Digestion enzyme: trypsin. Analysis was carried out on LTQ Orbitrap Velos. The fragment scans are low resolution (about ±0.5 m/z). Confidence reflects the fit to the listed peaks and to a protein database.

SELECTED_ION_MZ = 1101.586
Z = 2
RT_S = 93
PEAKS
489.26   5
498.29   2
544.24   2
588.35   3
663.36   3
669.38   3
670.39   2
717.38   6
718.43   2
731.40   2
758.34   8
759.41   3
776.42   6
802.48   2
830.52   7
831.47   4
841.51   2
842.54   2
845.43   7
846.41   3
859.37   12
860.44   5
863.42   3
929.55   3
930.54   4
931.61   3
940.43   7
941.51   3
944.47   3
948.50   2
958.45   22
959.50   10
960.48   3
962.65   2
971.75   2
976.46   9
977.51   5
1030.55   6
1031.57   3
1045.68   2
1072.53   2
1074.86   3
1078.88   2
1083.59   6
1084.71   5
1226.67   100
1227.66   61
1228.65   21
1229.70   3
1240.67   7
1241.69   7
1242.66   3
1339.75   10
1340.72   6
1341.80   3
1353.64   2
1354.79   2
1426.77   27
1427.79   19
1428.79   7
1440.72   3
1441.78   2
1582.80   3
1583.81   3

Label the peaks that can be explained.
y4 (489.26), y5 (588.35), y6 (717.38), y6 13C (718.43), b7-H2O (758.34), b7-H2O 13C (759.41), b7 (776.42), y7 (830.52), y7 13C (831.47), b8-H2O (845.43), b8 (863.42), y8 (929.55), b9-H2O (958.45), b9-H2O 13C (959.50), b9 (976.46), b9 13C (977.51), y9 (1030.55), y9 13C (1031.57), y11 (1226.67), y11 13C (1227.66), y12 (1339.75), y12 13C (1340.72), b13-H2O (1354.79), y13 (1426.77), y13 13C (1427.79), y15 (1582.80), y15 13C (1583.81)

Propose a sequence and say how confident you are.
  IFTEEGVSIPVTVIEVEANR 0.99

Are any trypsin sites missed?
Missed sites: 0.

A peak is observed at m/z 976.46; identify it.
Ion: b9. m/z: 976.46. Corresponds to the first 9 residues (IFTEEGVSI), charge 1+.